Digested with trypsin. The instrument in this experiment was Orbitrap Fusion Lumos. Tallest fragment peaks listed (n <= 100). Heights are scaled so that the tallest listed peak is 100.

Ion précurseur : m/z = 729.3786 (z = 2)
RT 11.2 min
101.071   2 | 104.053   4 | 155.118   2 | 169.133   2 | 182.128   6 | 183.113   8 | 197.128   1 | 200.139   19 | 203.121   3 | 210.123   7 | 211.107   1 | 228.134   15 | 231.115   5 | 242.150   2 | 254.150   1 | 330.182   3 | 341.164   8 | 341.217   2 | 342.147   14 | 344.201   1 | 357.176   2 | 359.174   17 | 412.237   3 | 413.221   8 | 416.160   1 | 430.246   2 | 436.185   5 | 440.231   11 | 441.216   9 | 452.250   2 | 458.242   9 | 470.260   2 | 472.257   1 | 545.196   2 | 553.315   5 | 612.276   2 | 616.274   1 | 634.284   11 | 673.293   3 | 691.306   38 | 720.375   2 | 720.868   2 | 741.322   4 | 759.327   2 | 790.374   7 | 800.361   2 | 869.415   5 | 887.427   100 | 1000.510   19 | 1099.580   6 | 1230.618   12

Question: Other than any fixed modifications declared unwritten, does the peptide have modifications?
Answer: Yes, this peptide carries carbamidomethylation on C11.

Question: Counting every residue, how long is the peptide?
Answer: 13 residues.

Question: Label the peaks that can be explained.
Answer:
| m/z | ion |
|---|---|
| 436.19 | y(3) +C(+57.02)EK |
| 634.28 | y(5) +PT |
| 691.31 | y(6) +G |
| 790.37 | y(7) +V |
| 887.43 | y(8) +P |
| 1000.51 | y(9) +I |
| 1099.58 | y(10) +V |
| 1230.62 | y(11) +M |
| 228.13 | b(2) +QV |
| 359.17 | b(3) +M |
| 458.24 | b(4) +V |
| 616.27 | y(5)-18 |
| 673.29 | y(6)-18 |
| 869.42 | y(8)-18 |
| 210.12 | b(2)-18 |
| 211.11 | b(2)-17 |
| 341.16 | b(3)-18 |
| 342.15 | b(3)-17 |
| 440.23 | b(4)-18 |
| 441.22 | b(4)-17 |
| 553.32 | b(5)-18 |
| 101.07 | a(1) |
| 200.14 | a(2) |
| 430.25 | a(4) |
| 720.38 | p-18(2+) |
| 720.87 | p-17(2+) |
| 169.13 | int(PV-28) |
| 197.13 | int(PV) |
| 203.12 | int(VM-28) |
| 231.12 | int(VM) |
| 254.15 | int(PVG) |
| 330.18 | int(VMV) |
| 344.20 | int(MVI) |
| 416.16 | int(GPTC(+57.02)) |
| 452.25 | int(PVGPT) |
| 612.28 | int(PVGPTC(+57.02)) |
| 104.05 | imm M |

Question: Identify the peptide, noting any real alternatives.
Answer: QVMVIPVGPTC(+57.02)EK
P(correct): 99%
Runners-up: none found

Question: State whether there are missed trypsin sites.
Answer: Missed cleavages: none.

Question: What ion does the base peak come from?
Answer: Ion y(8) is the peak at m/z 887.427: the last 8 residues (PVGPTCEK), charge 1+.